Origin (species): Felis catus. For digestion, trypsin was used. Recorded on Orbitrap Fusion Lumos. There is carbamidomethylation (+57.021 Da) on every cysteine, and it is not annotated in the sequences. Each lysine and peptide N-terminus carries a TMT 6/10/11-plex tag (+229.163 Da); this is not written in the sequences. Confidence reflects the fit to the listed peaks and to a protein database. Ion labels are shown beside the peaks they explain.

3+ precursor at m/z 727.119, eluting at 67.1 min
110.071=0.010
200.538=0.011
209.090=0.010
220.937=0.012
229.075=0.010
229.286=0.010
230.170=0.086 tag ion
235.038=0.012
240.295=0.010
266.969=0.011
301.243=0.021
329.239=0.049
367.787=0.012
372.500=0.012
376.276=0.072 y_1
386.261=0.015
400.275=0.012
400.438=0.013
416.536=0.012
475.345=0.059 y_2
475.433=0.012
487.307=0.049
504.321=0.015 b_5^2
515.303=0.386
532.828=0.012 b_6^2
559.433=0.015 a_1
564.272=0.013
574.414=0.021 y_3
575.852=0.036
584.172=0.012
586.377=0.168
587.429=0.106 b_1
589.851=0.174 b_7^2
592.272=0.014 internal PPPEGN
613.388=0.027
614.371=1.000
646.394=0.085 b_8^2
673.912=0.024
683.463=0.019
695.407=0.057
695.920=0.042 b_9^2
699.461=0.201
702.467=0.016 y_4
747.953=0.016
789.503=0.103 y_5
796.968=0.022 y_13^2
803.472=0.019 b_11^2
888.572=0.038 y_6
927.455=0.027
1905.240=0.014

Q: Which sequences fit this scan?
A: {"KPPPEGNIVSQVVK": "99%"}

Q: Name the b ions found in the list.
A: b1, b5, b6, b7, b8, b9 and b11.

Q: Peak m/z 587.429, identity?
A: The signal at m/z 587.429 is annotated b_1: the first residue (K), charge 1+.